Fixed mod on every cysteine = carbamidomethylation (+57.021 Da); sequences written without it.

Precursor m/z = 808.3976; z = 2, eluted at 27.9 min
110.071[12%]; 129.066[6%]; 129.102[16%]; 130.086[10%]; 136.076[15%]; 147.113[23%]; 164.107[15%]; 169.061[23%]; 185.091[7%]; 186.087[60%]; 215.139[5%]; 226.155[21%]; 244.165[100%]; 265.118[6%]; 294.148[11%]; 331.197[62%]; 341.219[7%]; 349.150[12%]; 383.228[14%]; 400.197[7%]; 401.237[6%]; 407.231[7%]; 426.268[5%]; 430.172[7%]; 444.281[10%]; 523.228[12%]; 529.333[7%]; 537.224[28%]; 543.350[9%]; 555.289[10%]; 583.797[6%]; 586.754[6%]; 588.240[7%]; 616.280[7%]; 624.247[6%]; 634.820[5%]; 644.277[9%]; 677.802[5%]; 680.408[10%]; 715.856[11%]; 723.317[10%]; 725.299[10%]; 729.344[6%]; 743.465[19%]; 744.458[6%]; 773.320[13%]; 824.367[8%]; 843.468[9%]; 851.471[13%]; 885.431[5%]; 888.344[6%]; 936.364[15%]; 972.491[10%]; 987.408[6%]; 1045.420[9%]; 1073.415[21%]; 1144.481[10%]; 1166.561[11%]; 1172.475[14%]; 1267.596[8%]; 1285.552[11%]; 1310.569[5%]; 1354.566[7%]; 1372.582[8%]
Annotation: 147.113 -> y1, 244.165 -> y2, 331.197 -> y3, 444.281 -> y4, 543.350 -> y5, 680.408 -> y6, 843.468 -> y7, 555.289 -> y9++, 583.797 -> y10++, 715.856 -> y12++, 186.087 -> b2, 349.150 -> b3, 644.277 -> b6, 773.320 -> b7, 537.224 -> b9++, 586.754 -> b10++, 129.102 -> y1-H2O, 130.086 -> y1-NH3, 226.155 -> y2-H2O, 426.268 -> y4-H2O, 169.061 -> b2-NH3, 616.280 -> a6, 185.091 -> int SP, 265.118 -> int YT, 400.197 -> int YHV, 430.172 -> int HEY, 110.071 -> imm. H, 136.076 -> imm. Y
Candidate peptides:
  GQYTGHEYHVLSPK 99%
Mods: none
Formula: C73H106N20O22
Monoisotopic mass: 1614.7791 Da
Error: +1.0 ppm
Bonds covered: 12 of 13
Order not fixed by the main ion series: G1-Q2

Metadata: The biological source of the sample is Homo sapiens. The digestion used trypsin. Fragmentation technique: HCD.